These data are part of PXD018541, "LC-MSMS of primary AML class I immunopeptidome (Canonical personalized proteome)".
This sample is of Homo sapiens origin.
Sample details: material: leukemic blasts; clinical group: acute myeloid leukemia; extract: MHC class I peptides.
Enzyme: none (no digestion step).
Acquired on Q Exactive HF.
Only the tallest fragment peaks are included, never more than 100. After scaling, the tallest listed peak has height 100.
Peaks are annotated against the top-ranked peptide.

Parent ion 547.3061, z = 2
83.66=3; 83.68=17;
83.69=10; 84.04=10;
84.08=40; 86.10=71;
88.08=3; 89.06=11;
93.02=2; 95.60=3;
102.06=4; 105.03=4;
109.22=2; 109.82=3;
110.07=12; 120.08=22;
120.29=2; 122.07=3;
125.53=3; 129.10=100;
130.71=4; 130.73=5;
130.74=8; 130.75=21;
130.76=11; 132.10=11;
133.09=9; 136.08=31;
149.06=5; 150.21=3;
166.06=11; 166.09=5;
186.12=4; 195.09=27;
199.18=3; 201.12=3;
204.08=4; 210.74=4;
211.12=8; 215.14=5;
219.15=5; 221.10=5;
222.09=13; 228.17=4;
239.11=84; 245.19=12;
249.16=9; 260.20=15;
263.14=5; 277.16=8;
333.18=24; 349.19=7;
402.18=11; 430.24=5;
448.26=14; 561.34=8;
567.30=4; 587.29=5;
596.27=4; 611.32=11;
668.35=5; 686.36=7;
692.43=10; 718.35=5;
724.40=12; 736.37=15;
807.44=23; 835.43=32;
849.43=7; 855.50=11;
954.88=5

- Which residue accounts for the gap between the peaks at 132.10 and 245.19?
  The gap amounts to 113.09; the matching residue is leucine or isoleucine (L/I) at residue mass 113.08.

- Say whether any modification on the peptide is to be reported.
  No, none.

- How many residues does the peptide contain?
  Number of residues: 9.

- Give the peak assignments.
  {"84.08": "immonium K-NH3", "86.10": "immonium L/I", "110.07": "immonium H", "132.10": "y1", "136.08": "immonium Y", "211.12": "a2", "221.10": "b2-H2O", "239.11": "b2", "245.19": "y2", "349.19": "YGK internal", "402.18": "b3", "448.26": "YGKV internal", "587.29": "b5", "668.35": "b6-H2O", "686.36": "b6", "692.43": "y6", "849.43": "b7", "855.50": "y7"}

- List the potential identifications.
  * THYGKVYLL (high)

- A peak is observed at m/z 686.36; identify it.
  mz=686.36; ion=b6; description=the first 6 residues (THYGKV), charge 1+

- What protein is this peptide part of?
  Vacuolar protein sorting-associated protein 41 homolog (VPS41, P49754), residues 62 to 70.